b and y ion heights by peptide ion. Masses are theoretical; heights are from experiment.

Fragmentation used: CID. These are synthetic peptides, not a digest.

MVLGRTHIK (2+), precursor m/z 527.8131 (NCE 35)
231.116,0.19 <b(2)+>
260.197,0.12 <y(2)+>
329.689,0.02 <b(6)++>
344.200,0.06 <b(3)+>
356.217,0.04 <y(6)++>
397.256,0.06 <y(3)+>
398.218,0.36 <b(7)++>
401.222,0.03 <b(4)+>
412.759,0.31 <y(7)++>
454.760,1.00 <b(8)++>
462.293,0.11 <y(8)++>
498.303,0.20 <y(4)+>
557.323,0.04 <b(5)+>
654.405,0.05 <y(5)+>
658.370,0.06 <b(6)+>
711.426,0.17 <y(6)+>
795.429,0.47 <b(7)+>
824.510,0.38 <y(7)+>
908.513,0.59 <b(8)+>
923.578,0.04 <y(8)+>

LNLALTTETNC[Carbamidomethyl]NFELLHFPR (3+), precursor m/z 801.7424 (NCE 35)
228.134,0.02 <b(2)+>
272.172,0.01 <y(2)+>
335.195,0.01 <y(5)++>
341.218,0.05 <b(3)+>
391.737,0.01 <y(6)++>
412.255,0.07 <b(4)+>
419.240,0.01 <y(3)+>
456.259,0.01 <y(7)++>
525.340,0.07 <b(5)+>
556.299,0.04 <y(4)+>
626.387,0.06 <b(6)+>
669.383,0.04 <y(5)+>
723.851,0.08 <y(11)++>
727.435,0.07 <b(7)+>
774.375,0.34 <y(12)++>
782.467,0.08 <y(6)+>
838.896,0.15 <y(13)++>
856.477,0.04 <b(8)+>
889.420,0.46 <y(14)++>
911.510,0.03 <y(7)+>
939.944,1.00 <y(15)++>
957.525,0.02 <b(9)+>
996.486,0.68 <y(16)++>
1032.004,0.60 <y(17)++>
1058.578,0.02 <y(8)+>
1066.528,0.03 <b(18)++>
1071.568,0.01 <b(10)+>
1088.546,0.35 <y(18)++>
1115.054,0.02 <b(19)++>
1145.568,0.05 <y(19)++>
1172.621,0.01 <y(9)+>
1231.599,0.03 <b(11)+>
1332.652,0.01 <y(10)+>
1345.642,0.01 <b(12)+>
1446.695,0.01 <y(11)+>
1547.742,0.01 <y(12)+>
1621.753,0.01 <b(14)+>

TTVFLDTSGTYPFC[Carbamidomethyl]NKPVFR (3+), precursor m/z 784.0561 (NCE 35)
302.171,0.03 <b(3)+>
322.187,0.01 <y(2)+>
323.705,0.01 <y(5)++>
380.727,0.01 <y(6)++>
421.256,0.04 <y(3)+>
449.239,0.05 <b(4)+>
460.742,0.01 <y(7)++>
518.309,0.05 <y(4)+>
534.276,0.03 <y(8)++>
562.324,0.05 <b(5)+>
582.803,0.13 <y(9)++>
646.404,0.01 <y(5)+>
664.334,0.15 <y(10)++>
677.350,0.07 <b(6)+>
714.858,0.05 <y(11)++>
743.369,0.49 <y(12)++>
760.446,0.04 <y(6)+>
778.398,0.01 <b(7)+>
786.885,0.01 <y(13)++>
837.409,0.32 <y(14)++>
865.430,0.05 <b(8)+>
894.922,0.86 <y(15)++>
916.930,0.01 <b(16)++>
920.477,0.01 <y(7)+>
922.452,0.01 <b(9)+>
951.464,0.70 <y(16)++>
965.456,0.01 <b(17)++>
1014.990,0.01 <b(18)++>
1023.499,0.03 <b(10)+>
1024.999,1.00 <y(17)++>
1067.546,0.01 <y(8)+>
1074.533,0.54 <y(18)++>
1088.525,0.01 <b(19)++>
1125.057,0.01 <y(19)++>
1164.598,0.02 <y(9)+>
1186.563,0.02 <b(11)+>
1283.615,0.01 <b(12)+>
1327.662,0.01 <y(10)+>
1485.731,0.01 <y(12)+>

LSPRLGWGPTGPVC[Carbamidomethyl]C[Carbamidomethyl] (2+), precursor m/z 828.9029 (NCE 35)
298.176,0.01 <b(3)+>
339.079,0.08 <y(2)+>
434.245,0.01 <b(8)++>
438.148,0.01 <y(3)+>
454.277,0.03 <b(4)+>
533.296,0.01 <b(10)++>
535.200,0.05 <y(4)+>
561.806,0.01 <b(11)++>
567.361,0.04 <b(5)+>
592.222,0.06 <y(5)+>
610.333,0.01 <b(12)++>
624.383,0.04 <b(6)+>
659.867,0.01 <b(13)++>
680.318,0.01 <y(12)++>
693.269,0.01 <y(6)+>
728.845,1.00 <y(13)++>
739.882,0.14 <b(14)++>
772.361,0.04 <y(14)++>
790.322,0.06 <y(7)+>
810.462,0.19 <b(7)+>
847.344,0.15 <y(8)+>
867.484,0.07 <b(8)+>
964.536,0.01 <b(9)+>
1033.423,0.03 <y(9)+>
1065.584,0.07 <b(10)+>
1090.444,0.04 <y(10)+>
1122.605,0.07 <b(11)+>
1203.529,0.04 <y(11)+>
1219.658,0.01 <b(12)+>
1318.727,0.11 <b(13)+>
1359.630,0.01 <y(12)+>
1456.682,0.02 <y(13)+>
1478.757,0.01 <b(14)+>
1543.714,0.01 <y(14)+>

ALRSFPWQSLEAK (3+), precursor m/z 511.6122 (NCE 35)
147.113,0.01 <y(1)+>
171.118,0.04 <b(3)++>
185.128,0.01 <b(2)+>
218.150,0.06 <y(2)+>
274.158,0.02 <y(5)++>
288.169,0.02 <b(5)++>
336.695,0.20 <b(6)++>
338.187,0.08 <y(6)++>
341.230,0.02 <b(3)+>
347.193,0.04 <y(3)+>
428.262,0.01 <b(4)+>
429.735,0.54 <b(7)++>
431.227,0.02 <y(7)++>
460.277,0.07 <y(4)+>
479.753,0.24 <y(8)++>
493.764,1.00 <b(8)++>
537.280,0.06 <b(9)++>
547.309,0.54 <y(5)+>
553.287,0.01 <y(9)++>
575.330,0.22 <b(5)+>
593.822,0.05 <b(10)++>
658.343,0.22 <b(11)++>
672.383,0.02 <b(6)+>
674.854,0.06 <y(11)++>
675.367,0.41 <y(6)+>
693.862,0.05 <b(12)++>
731.396,0.02 <y(12)++>
858.462,0.11 <b(7)+>
861.446,0.03 <y(7)+>
958.499,0.01 <y(8)+>
986.521,0.01 <b(8)+>
1073.553,0.01 <b(9)+>
1105.568,0.01 <y(9)+>

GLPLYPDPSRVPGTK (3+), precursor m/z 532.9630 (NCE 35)
153.095,0.01 <y(3)++>
171.113,0.04 <b(2)+>
248.160,0.01 <y(2)+>
251.155,0.01 <y(5)++>
268.166,0.01 <b(3)+>
305.182,0.01 <y(3)+>
329.206,0.01 <y(6)++>
372.722,0.01 <y(7)++>
381.250,0.04 <b(4)+>
402.235,0.01 <y(4)+>
421.248,0.19 <y(8)++>
478.762,0.01 <y(9)++>
501.303,0.02 <y(5)+>
527.288,0.08 <y(10)++>
544.313,0.13 <b(5)+>
548.793,0.01 <b(10)++>
608.820,0.22 <y(11)++>
641.366,0.01 <b(6)+>
646.854,0.01 <b(12)++>
665.362,0.09 <y(12)++>
675.364,0.01 <b(13)++>
713.888,1.00 <y(13)++>
725.888,0.01 <b(14)++>
744.436,0.01 <y(7)+>
756.393,0.01 <b(7)+>
841.489,0.01 <y(8)+>
853.445,0.01 <b(8)+>
940.477,0.01 <b(9)+>
1096.579,0.01 <b(10)+>

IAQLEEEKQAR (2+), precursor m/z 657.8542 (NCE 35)
185.128,0.01 <b(2)+>
246.156,0.08 <y(2)+>
313.187,0.37 <b(3)+>
374.215,0.25 <y(3)+>
380.701,0.01 <y(6)++>
426.271,0.08 <b(4)+>
445.222,0.01 <y(7)++>
501.764,0.07 <y(8)++>
502.310,0.59 <y(4)+>
535.280,0.01 <b(9)++>
555.314,0.10 <b(5)+>
565.794,0.52 <y(9)++>
601.312,0.70 <y(10)++>
631.352,0.38 <y(5)+>
684.356,0.06 <b(6)+>
760.395,0.70 <y(6)+>
813.399,0.09 <b(7)+>
889.437,1.00 <y(7)+>
941.494,0.05 <b(8)+>
1002.521,0.65 <y(8)+>
1069.552,0.09 <b(9)+>
1130.580,0.10 <y(9)+>
1140.589,0.09 <b(10)+>
1201.617,0.01 <y(10)+>

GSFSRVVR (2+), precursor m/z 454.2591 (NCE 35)
145.061,0.03 <b(2)+>
175.119,0.63 <y(1)+>
265.182,0.01 <y(4)++>
268.135,0.01 <b(5)++>
274.187,0.25 <y(2)+>
292.129,0.02 <b(3)+>
308.698,0.07 <y(5)++>
317.669,0.01 <b(6)++>
367.203,0.02 <b(7)++>
373.256,0.51 <y(3)+>
379.161,0.03 <b(4)+>
382.232,0.10 <y(6)++>
425.748,0.57 <y(7)++>
529.357,0.02 <y(4)+>
535.262,0.13 <b(5)+>
616.389,0.06 <y(5)+>
634.331,0.17 <b(6)+>
733.399,1.00 <b(7)+>
763.457,0.01 <y(6)+>
850.489,0.01 <y(7)+>

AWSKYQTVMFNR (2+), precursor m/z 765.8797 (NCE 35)
258.124,0.05 <b(2)+>
289.162,0.04 <y(2)+>
345.156,0.04 <b(3)+>
384.197,0.01 <y(6)++>
433.214,0.01 <b(7)++>
436.230,0.15 <y(3)+>
448.226,0.01 <y(7)++>
473.251,0.05 <b(4)+>
529.758,0.01 <y(8)++>
548.268,0.01 <b(9)++>
567.271,0.40 <y(4)+>
593.805,0.26 <y(9)++>
636.314,0.18 <b(5)+>
637.322,0.69 <y(10)++>
666.339,0.20 <y(5)+>
730.361,0.12 <y(11)++>
767.387,0.01 <y(6)+>
865.420,0.04 <b(7)+>
895.445,0.58 <y(7)+>
964.489,0.12 <b(8)+>
1058.509,1.00 <y(8)+>
1095.529,0.07 <b(9)+>
1186.604,0.07 <y(9)+>
1242.598,0.03 <b(10)+>
1273.636,0.17 <y(10)+>
1356.641,0.03 <b(11)+>
1459.715,0.01 <y(11)+>

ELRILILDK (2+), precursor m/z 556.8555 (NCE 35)
243.134,0.01 <b(2)+>
256.663,0.01 <b(4)++>
262.140,0.18 <y(2)+>
369.747,0.01 <b(6)++>
375.224,0.19 <y(3)+>
399.235,0.04 <b(3)+>
426.289,0.01 <b(7)++>
435.792,0.01 <y(7)++>
483.803,0.02 <b(8)++>
488.308,0.08 <y(4)+>
492.334,1.00 <y(8)++>
512.319,0.03 <b(4)+>
601.392,0.04 <y(5)+>
625.403,0.12 <b(5)+>
714.476,0.04 <y(6)+>
738.487,0.37 <b(6)+>
851.571,0.48 <b(7)+>
870.577,0.01 <y(7)+>
966.598,0.52 <b(8)+>
983.661,0.01 <y(8)+>

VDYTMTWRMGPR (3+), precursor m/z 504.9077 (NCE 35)
165.100,0.01 <y(3)++>
175.119,0.01 <y(1)+>
215.103,0.17 <b(2)+>
272.172,0.01 <y(2)+>
308.671,0.01 <y(5)++>
329.193,0.01 <y(3)+>
378.166,0.03 <b(3)+>
401.711,0.04 <y(6)++>
452.235,0.11 <y(7)++>
460.234,0.02 <y(4)+>
479.214,0.02 <b(4)+>
517.755,0.28 <y(8)++>
527.245,0.02 <b(8)++>
568.279,0.31 <y(9)++>
610.254,0.01 <b(5)+>
616.335,0.01 <y(5)+>
621.276,0.01 <b(10)++>
649.810,1.00 <y(10)++>
669.802,0.01 <b(11)++>
707.324,0.28 <y(11)++>
711.302,0.01 <b(6)+>
802.414,0.01 <y(6)+>
897.381,0.01 <b(7)+>
1053.482,0.01 <b(8)+>